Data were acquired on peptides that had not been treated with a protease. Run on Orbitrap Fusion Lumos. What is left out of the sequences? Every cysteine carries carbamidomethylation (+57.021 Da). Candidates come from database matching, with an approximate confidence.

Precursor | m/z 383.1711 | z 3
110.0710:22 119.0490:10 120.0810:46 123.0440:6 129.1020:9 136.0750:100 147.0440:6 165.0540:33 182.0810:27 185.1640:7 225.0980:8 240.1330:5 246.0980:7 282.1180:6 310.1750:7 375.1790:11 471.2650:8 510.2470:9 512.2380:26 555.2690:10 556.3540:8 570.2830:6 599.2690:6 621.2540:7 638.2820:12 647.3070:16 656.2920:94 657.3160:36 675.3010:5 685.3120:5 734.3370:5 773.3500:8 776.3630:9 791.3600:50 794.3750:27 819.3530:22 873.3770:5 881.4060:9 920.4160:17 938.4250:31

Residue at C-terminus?
The residue is tyrosine (Y).

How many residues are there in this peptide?
A total of 9 residues.

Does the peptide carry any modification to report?
No, there is none to report.

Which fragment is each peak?
immonium H at 110.07, immonium F at 120.08, immonium Y at 136.08, y1 at 182.08, int SH at 225.10, b3 at 282.12, int SMR at 375.18, int HSMR at 512.24, b6-H2O at 638.28, b6 at 656.29, a7 at 791.36, b7 at 819.35

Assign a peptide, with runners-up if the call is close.
1. GSHSMRYFY (99%)

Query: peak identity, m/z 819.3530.
m/z 819.3530 represents b7, namely the first 7 residues (GSHSMRY), charge 1+.

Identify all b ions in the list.
b3, b6 and b7.